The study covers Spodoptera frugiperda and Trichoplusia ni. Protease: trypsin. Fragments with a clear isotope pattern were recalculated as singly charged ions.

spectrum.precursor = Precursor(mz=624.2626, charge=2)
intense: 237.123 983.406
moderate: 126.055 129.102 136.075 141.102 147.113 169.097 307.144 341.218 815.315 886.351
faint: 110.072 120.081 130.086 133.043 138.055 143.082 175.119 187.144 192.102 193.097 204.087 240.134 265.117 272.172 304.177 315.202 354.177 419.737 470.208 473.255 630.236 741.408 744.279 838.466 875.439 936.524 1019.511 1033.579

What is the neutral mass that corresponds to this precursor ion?
1246.511 Da, calculated as (m/z − 1.00728) × 2.

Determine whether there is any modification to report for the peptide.
The answer is yes: carbamidomethylation on C7 and carbamidomethylation on C9.

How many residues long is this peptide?
Length: 10 residues.

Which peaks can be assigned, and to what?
{"147.113": "y1", "307.144": "y2", "470.208": "y3", "630.236": "y4", "744.279": "y5", "815.315": "y6", "886.351": "y7", "983.406": "y8", "265.117": "b2", "129.102": "y1-H2O", "130.086": "y1-NH3", "237.123": "a2", "141.102": "internal PA-CO", "143.082": "internal AA", "169.097": "internal PA", "240.134": "internal PAA", "354.177": "internal PAAN", "133.043": "C(cam) immonium", "136.075": "Y immonium"}

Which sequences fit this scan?
TYPAANC(cam)YC(cam)K, 99%

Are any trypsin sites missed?
It has none.

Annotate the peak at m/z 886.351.
The signal at m/z 886.351 corresponds to y7, namely the last 7 residues (AANCYCK), charge 1+.

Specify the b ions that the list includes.
b2.

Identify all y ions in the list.
y1, y2, y3, y4, y5, y6, y7 and y8.